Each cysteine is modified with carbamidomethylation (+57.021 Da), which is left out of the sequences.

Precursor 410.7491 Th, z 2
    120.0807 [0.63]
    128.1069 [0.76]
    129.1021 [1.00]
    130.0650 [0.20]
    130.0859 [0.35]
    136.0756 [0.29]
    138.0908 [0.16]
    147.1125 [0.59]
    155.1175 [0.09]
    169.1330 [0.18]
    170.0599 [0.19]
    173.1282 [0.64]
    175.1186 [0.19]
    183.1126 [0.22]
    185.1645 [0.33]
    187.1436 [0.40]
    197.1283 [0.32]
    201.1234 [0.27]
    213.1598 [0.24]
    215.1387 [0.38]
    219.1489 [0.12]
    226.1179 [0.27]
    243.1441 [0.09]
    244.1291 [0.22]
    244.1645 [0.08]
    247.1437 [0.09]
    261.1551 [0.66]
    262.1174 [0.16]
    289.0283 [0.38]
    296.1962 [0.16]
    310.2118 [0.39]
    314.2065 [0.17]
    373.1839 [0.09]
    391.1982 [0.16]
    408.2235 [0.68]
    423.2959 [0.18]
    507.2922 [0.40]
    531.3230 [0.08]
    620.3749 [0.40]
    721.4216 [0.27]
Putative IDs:
#1 VTLVFNK - 99%
Calculated mass: 819.4854 Da
Precursor error: -2.2 ppm
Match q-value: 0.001
Fragment assignments: 129.1021 y1-18, 408.2235 y3, 261.1551 y2, 173.1282 a2, 120.0807 imm(F), 147.1125 y1, 187.1436 int(TL-28), 620.3749 y5, 507.2922 y4, 215.1387 int(TL), 130.0859 y1-17, 185.1645 int(LV-28), 197.1283 int(TL-18), 201.1234 b2, 721.4216 y6, 213.1598 int(LV), 183.1126 b2-18, 244.1291 y2-17, 314.2065 b3, 391.1982 y3-17, 296.1962 b3-18, 262.1174 int(FN), 219.1489 int(VF-28), 243.1441 y2-18, 247.1437 int(VF)

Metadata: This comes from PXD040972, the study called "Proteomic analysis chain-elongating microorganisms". Conditions of this sample: organism: Clostridium kluyveri-dominated enrichment culture; material: cell pellet; medium: mineral medium. Digested with trypsin. For these measurements the instrument was Q Exactive and fragmentation was done by HCD.